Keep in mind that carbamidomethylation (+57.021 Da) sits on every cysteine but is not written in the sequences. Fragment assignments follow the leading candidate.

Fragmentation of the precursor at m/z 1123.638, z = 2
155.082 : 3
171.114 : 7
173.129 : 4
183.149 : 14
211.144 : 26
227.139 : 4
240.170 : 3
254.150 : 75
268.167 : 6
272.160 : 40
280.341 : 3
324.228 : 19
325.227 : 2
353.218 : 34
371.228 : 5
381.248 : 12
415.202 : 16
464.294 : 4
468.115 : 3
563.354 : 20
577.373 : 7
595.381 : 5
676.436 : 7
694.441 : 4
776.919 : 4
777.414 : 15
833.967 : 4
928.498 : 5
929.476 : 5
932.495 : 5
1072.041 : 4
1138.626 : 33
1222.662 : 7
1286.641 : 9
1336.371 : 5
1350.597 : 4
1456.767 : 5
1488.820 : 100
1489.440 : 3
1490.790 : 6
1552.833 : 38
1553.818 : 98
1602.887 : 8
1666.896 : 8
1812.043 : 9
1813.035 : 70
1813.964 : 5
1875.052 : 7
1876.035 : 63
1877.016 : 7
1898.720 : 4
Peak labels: {"y8": 928.498, "y10": 1138.626, "y14": 1552.833, "y14²⁺": 776.919, "y17": 1876.035, "b2": 171.114, "b3": 272.160, "b4": 371.228, "b7": 694.441, "y14-CH4SO": 1488.820, "y17-CH4SO": 1812.043, "b3-H2O": 254.150, "b4-H2O": 353.218, "b6-H2O": 563.354, "b7-H2O": 676.436, "internal LPG": 268.167, "internal PIL": 324.228, "internal ILPG": 381.248, "internal PGIM[Oxidation]": 415.202}
Assignment: GITVPILPGIM[Oxidation]PIATYASFLR
Posterior probability: 0.90
Not ruled out: -
Calculated mass: 2245.2544 Da
Backbone bonds with an ion: 6 of 20
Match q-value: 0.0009
Protein: MTHFR SAM-binding regulatory domain-containing protein (SMACR_00862, A0A8S9A7I5)
Stretches of unproven order: G1-I2, P5-L7, P8-M11, P12-I13, A14-R21

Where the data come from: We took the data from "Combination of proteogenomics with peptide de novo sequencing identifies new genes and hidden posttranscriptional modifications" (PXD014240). The sample is from Sordaria macrospora. Conditions of this sample: strain: R19027 (wild type); genotype: wild type; genome: PRJNA391581; material: mycelium; time: 7 days; medium: BMM liquid medium; method: trypsin digestion, pH 8. The proteins had been digested by trypsin.